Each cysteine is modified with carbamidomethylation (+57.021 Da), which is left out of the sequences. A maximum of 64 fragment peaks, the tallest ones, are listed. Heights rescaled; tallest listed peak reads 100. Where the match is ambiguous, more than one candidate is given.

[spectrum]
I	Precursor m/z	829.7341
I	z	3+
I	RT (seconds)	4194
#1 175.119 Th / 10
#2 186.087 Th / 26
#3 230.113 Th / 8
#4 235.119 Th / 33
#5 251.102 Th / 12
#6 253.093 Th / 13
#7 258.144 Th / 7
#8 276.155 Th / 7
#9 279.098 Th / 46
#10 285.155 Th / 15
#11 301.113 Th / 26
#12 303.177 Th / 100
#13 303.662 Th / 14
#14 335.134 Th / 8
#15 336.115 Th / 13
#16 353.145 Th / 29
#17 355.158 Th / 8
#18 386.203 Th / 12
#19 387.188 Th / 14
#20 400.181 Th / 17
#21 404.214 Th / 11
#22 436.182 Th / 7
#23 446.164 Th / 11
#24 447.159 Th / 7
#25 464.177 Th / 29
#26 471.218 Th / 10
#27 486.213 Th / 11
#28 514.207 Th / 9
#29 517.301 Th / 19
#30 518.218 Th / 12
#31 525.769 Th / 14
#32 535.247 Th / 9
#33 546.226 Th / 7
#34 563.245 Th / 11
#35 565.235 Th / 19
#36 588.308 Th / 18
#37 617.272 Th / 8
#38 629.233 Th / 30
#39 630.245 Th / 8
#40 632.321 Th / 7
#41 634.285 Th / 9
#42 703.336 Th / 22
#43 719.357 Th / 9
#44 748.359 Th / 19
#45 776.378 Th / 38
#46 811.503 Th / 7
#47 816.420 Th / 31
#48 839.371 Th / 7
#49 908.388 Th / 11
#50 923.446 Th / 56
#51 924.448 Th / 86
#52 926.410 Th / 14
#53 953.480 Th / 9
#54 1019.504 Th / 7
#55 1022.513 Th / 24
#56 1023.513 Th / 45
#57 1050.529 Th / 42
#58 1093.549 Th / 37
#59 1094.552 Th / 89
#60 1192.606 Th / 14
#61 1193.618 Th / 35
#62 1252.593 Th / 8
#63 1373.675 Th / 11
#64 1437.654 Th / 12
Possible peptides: {"SAM(ox)AHDPISPVLSDPHLDAVDQR": "firm, 99%"}
Chemical formula: C105H167N31O37S; Error: -2.2 ppm; Matched intensity: 29%; Cleavages seen: 12 of 22; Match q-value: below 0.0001; From protein: Glycosaminoglycan xylosylkinase (FAM20B, O75063); Protein's organism: Homo sapiens; Order taken from the database: S1-H5, P7-I8, P10-L12, S13-D14, A19-D21
Marked peaks: 175.119 y1+ | 303.177 y2+ | 486.213 a5+ | 514.207 b5+ | 525.769 y9++ | 565.235 b6-CH4SO+ | 588.308 y5+ | 629.233 b6+ | 703.336 y6+ | 816.420 y7+ | 839.371 b8+ | 908.388 b9-H2O+ | 926.410 b9+ | 953.480 y8+ | 1050.529 y9+ | 1252.593 y11+ | 1373.675 b14-CH4SO+ | 1437.654 b14+

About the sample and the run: The study's record names Caenorhabditis elegans and Homo sapiens. Proteolysis: trypsin. Fragmentation by HCD; spectra measured on Q Exactive HF.